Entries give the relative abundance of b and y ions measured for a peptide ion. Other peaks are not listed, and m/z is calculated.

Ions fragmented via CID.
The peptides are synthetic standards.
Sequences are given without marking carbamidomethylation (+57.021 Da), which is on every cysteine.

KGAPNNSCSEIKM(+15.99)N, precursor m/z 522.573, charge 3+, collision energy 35
<pre>
  257.1608|9 = b3
  261.1412|7 = y4²⁺
  280.0962|23 = y2
  291.6534|5 = b6²⁺
  325.6625|18 = y5²⁺
  335.1694|48 = b7²⁺
  369.1786|18 = y6²⁺
  408.1911|68 = y3
  415.1847|23 = b8²⁺
  449.1939|16 = y7²⁺
  458.7007|30 = b9²⁺
  468.2565|16 = b5
  492.7099|16 = y8²⁺
  549.7313|2 = y9²⁺
  579.7640|82 = b11²⁺
  582.2994|20 = b6
  643.8115|39 = b12²⁺
  650.3178|32 = y5
  655.2792|14 = y11²⁺
  669.3315|23 = b7
  690.7977|2 = y12²⁺
  717.3292|100 = b13²⁺
  719.3085|18 = y13²⁺
  737.3498|70 = y6
  829.3621|20 = b8
  897.3805|11 = y7
  916.3942|7 = b9
  1045.4368|11 = b10
  1158.5208|5 = b11
  1286.6157|7 = b12
</pre>

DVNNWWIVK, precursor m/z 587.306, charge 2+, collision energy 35
<pre>
  215.1026|18 = b2
  246.1812|20 = y2
  329.1456|5 = b3
  359.2653|28 = y3
  443.1885|11 = b4
  480.2585|51 = y7²⁺
  529.7927|5 = y8²⁺
  545.3446|47 = y4
  629.2678|29 = b5
  731.4239|31 = y5
  815.3471|15 = b6
  845.4669|24 = y6
  928.4312|16 = b7
  959.5098|100 = y7
  1027.4996|30 = b8
</pre>

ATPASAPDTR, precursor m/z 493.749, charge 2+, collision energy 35
<pre>
  276.1666|3 = y2
  341.1819|1 = b4
  407.7063|100 = y8²⁺
  488.2463|2 = y4
  559.2834|2 = y5
  646.3155|2 = y6
  814.4053|3 = y8
</pre>

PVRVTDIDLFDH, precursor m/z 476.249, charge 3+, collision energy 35
<pre>
  156.0768|9 = y1
  177.1184|1 = b3²⁺
  197.1284|2 = b2
  266.1317|6 = y4²⁺
  271.1037|6 = y2
  277.1765|4 = b5²⁺
  323.6452|3 = y5²⁺
  334.6899|77 = b6²⁺
  353.2296|4 = b3
  380.1872|6 = y6²⁺
  391.2320|18 = b7²⁺
  418.1721|39 = y3
  437.7007|2 = y7²⁺
  448.7455|100 = b8²⁺
  452.2980|5 = b4
  488.2245|1 = y8²⁺
  505.2875|13 = b9²⁺
  531.2562|35 = y4
  553.3456|6 = b5
  578.8217|1 = b10²⁺
  615.8093|21 = y10²⁺
  636.3351|13 = b11²⁺
  646.2831|66 = y5
  665.3435|17 = y11²⁺
  668.3726|40 = b6
  759.3672|8 = y6
  781.4567|14 = b7
  874.3941|3 = y7
  896.4836|16 = b8
  1009.5677|2 = b9
</pre>

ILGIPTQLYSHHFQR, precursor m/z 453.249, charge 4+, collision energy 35
<pre>
  227.1754|8 = b2
  284.1969|1 = b3
  363.1859|1 = y8³⁺
  397.2809|2 = b4
  406.2015|2 = y6²⁺
  471.9056|39 = y11³⁺
  487.7332|7 = y7²⁺
  509.6003|1 = y12³⁺
  528.6074|100 = y13³⁺
  544.2752|6 = y8²⁺
  566.3021|22 = y14³⁺
  608.3045|4 = y9²⁺
  707.3547|15 = y11²⁺
  723.4399|1 = b7
</pre>

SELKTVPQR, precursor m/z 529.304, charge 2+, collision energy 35
<pre>
  175.1190|3 = y1
  217.0819|16 = b2
  330.1660|7 = b3
  364.7243|16 = y6²⁺
  400.2303|45 = y3
  421.2664|78 = y7²⁺
  442.2478|2 = b8²⁺
  458.2609|5 = b4
  485.7876|3 = y8²⁺
  499.2987|31 = y4
  559.3086|9 = b5
  600.3464|100 = y5
  658.3770|11 = b6
  728.4413|23 = y6
  841.5254|6 = y7
  883.4883|2 = b8
</pre>

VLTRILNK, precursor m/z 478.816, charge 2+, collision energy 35
<pre>
  147.1128|15 = y1
  213.1598|19 = b2
  244.1656|33 = y4²⁺
  261.1557|38 = y2
  314.2074|3 = b3
  322.2161|2 = y5²⁺
  348.7420|2 = b6²⁺
  372.7400|26 = y6²⁺
  374.2398|14 = y3
  405.7634|3 = b7²⁺
  429.2820|51 = y7²⁺
  470.3085|100 = b4
  487.3239|6 = y4
  583.3926|19 = b5
  643.4250|10 = y5
  696.4767|87 = b6
  744.4727|89 = y6
  810.5196|73 = b7
  857.5567|10 = y7
</pre>

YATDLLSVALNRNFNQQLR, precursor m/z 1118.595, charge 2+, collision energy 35
<pre>
  451.1823|1 = b4
  544.3202|2 = y4
  651.8549|1 = y10²⁺
  658.3631|2 = y5
  659.3617|2 = b12²⁺
  687.3735|2 = y11²⁺
  736.9077|2 = y12²⁺
  780.4237|2 = y13²⁺
  805.4315|4 = y6
  836.9657|2 = y14²⁺
  893.5078|100 = y15²⁺
  919.4744|8 = y7
  951.0212|4 = y16²⁺
  1001.5450|3 = y17²⁺
  1037.0636|1 = y18²⁺
  1075.5756|3 = y8
  1317.7162|3 = b12
  1431.7590|2 = b13
  1578.8275|2 = b14
  1692.8704|2 = b15
  1820.9290|1 = b16
</pre>

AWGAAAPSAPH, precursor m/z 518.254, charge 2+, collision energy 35
<pre>
  156.0768|10 = y1
  253.1295|6 = y2
  254.6293|2 = y5²⁺
  258.1237|28 = b2
  315.1452|11 = b3
  324.1666|3 = y3
  361.1850|2 = y8²⁺
  386.1823|28 = b4
  389.6957|4 = y9²⁺
  411.1987|7 = y4
  457.2194|39 = b5
  482.7354|15 = y10²⁺
  508.2514|100 = y5
  528.2565|41 = b6
  579.2885|52 = y6
  625.3093|6 = b7
  650.3256|48 = y7
  712.3413|5 = b8
  721.3628|13 = y8
  778.3842|71 = y9
  783.3784|6 = b9
  880.4312|6 = b10
</pre>

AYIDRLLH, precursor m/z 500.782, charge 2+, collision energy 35
<pre>
  156.0768|32 = y1
  235.1077|15 = b2
  269.1608|6 = y2
  327.1901|1 = y5²⁺
  348.1918|2 = b3
  382.2449|2 = y3
  383.7321|33 = y6²⁺
  463.2187|6 = b4
  465.2638|20 = y7²⁺
  538.3460|16 = y4
  619.3198|6 = b5
  653.3729|29 = y5
  732.4039|13 = b6
  766.4570|41 = y6
  845.4880|100 = b7
</pre>

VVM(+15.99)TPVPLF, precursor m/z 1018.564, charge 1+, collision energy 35
<pre>
  346.1795|7 = b3
  376.2231|24 = y3
  447.2272|17 = b4
  475.2915|1 = y4
  544.2800|8 = b5
  572.3442|45 = y5
  643.3484|100 = b6
  673.3920|13 = y6
  740.4011|2 = b7
  820.4274|15 = y7
  853.4852|69 = b8
</pre>